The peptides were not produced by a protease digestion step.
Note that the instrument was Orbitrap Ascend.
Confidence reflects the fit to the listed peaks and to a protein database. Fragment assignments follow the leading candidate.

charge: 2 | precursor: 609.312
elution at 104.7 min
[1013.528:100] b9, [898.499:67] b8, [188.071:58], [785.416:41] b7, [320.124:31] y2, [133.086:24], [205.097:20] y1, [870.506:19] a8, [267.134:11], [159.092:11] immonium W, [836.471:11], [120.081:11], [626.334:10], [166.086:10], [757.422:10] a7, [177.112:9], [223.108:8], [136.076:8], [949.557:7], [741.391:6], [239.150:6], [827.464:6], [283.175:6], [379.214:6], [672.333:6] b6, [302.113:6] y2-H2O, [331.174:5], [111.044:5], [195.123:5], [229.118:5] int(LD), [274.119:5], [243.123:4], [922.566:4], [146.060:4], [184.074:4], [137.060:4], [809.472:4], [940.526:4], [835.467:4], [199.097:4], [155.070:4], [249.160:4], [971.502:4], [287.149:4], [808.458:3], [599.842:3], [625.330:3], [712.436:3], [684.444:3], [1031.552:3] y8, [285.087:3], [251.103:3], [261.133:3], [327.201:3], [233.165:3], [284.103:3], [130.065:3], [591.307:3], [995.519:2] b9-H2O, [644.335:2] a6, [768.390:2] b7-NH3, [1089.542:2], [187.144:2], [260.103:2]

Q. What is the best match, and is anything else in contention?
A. GELRDTILDW (0.99)